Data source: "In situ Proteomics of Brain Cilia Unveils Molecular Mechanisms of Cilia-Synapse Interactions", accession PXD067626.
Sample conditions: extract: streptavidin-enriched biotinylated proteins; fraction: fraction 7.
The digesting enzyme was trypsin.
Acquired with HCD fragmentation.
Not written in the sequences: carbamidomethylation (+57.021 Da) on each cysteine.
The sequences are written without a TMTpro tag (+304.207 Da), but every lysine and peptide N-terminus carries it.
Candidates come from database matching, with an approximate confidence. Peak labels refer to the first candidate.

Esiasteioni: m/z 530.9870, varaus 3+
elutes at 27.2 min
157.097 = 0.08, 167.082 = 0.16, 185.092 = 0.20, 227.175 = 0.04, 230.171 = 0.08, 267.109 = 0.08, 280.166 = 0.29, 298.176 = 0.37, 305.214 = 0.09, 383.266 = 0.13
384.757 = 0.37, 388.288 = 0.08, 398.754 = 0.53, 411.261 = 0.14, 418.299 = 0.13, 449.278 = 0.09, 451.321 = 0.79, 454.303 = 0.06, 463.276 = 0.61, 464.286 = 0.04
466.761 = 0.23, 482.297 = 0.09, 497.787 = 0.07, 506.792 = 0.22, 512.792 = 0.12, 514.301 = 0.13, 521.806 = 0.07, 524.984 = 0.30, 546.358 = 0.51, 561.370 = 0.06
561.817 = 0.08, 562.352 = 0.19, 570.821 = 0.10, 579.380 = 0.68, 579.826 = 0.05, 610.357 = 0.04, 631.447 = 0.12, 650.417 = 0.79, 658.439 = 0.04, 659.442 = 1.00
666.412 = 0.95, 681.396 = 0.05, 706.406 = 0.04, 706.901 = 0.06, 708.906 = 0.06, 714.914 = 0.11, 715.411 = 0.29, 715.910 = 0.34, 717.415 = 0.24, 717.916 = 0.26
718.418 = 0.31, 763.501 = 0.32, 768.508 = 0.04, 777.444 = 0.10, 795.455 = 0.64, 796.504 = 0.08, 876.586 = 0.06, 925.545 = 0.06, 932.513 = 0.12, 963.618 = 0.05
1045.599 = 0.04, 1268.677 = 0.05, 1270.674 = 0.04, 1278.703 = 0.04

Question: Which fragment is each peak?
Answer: y1+ = 451.321 | y2+ = 579.380 | y3+ = 666.412 | y4+ = 795.455 | y5+ = 932.513 | y5++ = 466.761 | y6+ = 1045.599 | b1+ = 418.299 | b2+ = 546.358 | b3+ = 659.442 | b4+ = 796.504 | b4++ = 398.754 | b5+ = 925.545 | b5++ = 463.276 | b6++ = 506.792 | b7++ = 570.821 | y2-H2O+ = 561.370 | y2-NH3+ = 562.352 | y4-H2O+ = 777.444 | y6-H2O++ = 514.301 | b6-H2O++ = 497.787 | b7-H2O++ = 561.817 | a3+ = 631.447 | a4+ = 768.508 | p-H2O+++ = 524.984 | int(HE) = 267.109 | whole tag = 305.214

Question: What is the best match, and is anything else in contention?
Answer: LQLHESQK - 99%